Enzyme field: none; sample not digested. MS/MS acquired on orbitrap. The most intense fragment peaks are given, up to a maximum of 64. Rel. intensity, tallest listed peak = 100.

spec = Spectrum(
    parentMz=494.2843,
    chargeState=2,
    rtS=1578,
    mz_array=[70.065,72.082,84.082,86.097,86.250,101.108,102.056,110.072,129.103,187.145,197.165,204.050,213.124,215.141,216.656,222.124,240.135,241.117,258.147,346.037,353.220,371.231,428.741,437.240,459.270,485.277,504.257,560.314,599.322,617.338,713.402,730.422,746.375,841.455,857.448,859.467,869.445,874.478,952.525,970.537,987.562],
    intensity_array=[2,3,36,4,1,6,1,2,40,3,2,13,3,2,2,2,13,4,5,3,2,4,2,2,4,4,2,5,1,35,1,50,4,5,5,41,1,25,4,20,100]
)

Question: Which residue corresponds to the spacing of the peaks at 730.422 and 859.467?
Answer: The gap equals 129.045 and corresponds to glutamate (E), which has a residue mass of 129.043.

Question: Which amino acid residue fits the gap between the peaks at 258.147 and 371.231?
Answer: With a residue mass of 113.084, leucine or isoleucine (L/I) matches the gap of 113.084.

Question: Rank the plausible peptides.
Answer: {"KELGTGNRI": "99%"}

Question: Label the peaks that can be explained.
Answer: y4 = 459.270 | y5 = 560.314 | y6 = 617.338 | y7 = 730.422 | y8 = 859.467 | b2 = 258.147 | b3 = 371.231 | b8²⁺ = 428.741 | y6-H2O = 599.322 | y7-NH3 = 713.402 | y8-H2O = 841.455 | b2-H2O = 240.135 | b2-NH3 = 241.117 | b3-H2O = 353.220 | a1 = 101.108 | p-H2O²⁺ = 485.277 | p = 987.562 | Imm-K-NH3 = 84.082 | Imm-L/I = 86.097 | Imm-E = 102.056

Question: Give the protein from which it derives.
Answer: Prolyl 4-hydroxylase subunit alpha-1 (P4HA1, P13674), residues 442 to 450.

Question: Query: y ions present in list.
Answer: y4, y5, y6, y7 and y8.

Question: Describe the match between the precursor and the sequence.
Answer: Against the calculated m/z of 494.2827, the error is +3.2 ppm.

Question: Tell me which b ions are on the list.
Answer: b2, b3 and b8.